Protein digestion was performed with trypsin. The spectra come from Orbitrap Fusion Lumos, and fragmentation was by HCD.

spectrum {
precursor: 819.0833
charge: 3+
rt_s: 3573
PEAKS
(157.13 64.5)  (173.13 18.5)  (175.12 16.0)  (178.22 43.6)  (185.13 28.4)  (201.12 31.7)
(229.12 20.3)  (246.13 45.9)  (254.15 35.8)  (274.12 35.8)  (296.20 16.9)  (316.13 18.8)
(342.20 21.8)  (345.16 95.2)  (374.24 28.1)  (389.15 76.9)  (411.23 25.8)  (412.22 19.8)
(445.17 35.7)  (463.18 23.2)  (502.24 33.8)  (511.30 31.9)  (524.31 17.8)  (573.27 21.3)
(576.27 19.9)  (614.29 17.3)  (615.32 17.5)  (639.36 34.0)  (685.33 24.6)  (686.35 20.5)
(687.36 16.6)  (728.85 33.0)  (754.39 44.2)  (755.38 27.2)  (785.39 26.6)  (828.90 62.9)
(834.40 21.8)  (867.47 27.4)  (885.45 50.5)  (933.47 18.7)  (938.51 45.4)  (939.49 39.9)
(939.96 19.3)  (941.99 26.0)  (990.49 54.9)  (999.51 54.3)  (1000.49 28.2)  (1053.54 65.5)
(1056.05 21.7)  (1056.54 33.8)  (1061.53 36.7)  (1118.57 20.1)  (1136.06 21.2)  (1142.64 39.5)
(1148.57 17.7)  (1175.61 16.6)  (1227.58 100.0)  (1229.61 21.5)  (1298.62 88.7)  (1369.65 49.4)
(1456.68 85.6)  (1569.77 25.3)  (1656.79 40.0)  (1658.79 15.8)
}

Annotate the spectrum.
157.13 -> a2+, 173.13 -> internal LS-CO, 185.13 -> b2+, 201.12 -> internal LS, 229.12 -> internal LD, 246.13 -> internal LC(+57.02)-CO, 274.12 -> internal LC(+57.02), 342.20 -> internal LDL, 345.16 -> b3+, 374.24 -> y3+, 389.15 -> internal C(+57.02)LD, 502.24 -> internal LC(+57.02)LD, 511.30 -> y4+, 573.27 -> b5+, 614.29 -> y10++, 639.36 -> y5+, 685.33 -> y12++, 686.35 -> b6+, 728.85 -> y13++, 754.39 -> y6+, 785.39 -> y14++, 828.90 -> y15++, 867.47 -> y7+, 885.45 -> y16++, 933.47 -> y17-NH3++, 938.51 -> y8+, 941.99 -> y17++, 990.49 -> y18-H2O++, 999.51 -> y18++, 1053.54 -> y9+, 1056.05 -> y19++, 1056.54 -> y19++ M+1, 1136.06 -> y20++, 1227.58 -> y10+, 1298.62 -> y11+, 1369.65 -> y12+, 1456.68 -> y13+, 1569.77 -> y14+, 1656.79 -> y15+

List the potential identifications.
ALC(+57.02)LDLLSLSAAC(+71.04)DALDQHNLK, 0.90

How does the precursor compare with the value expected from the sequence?
Calculated m/z: 819.0822; error: +1.4 ppm.

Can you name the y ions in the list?
y3, y4, y5, y6, y7, y8, y9, y10, y11, y12, y13, y14, y15, y16, y17, y18, y19 and y20.

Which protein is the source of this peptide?
Dystrophin (DMD, P11532), residues 3118 to 3139.

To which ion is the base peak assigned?
For m/z 1227.58, the assignment is y10+: the last 10 residues (CDALDQHNLK), charge 1+.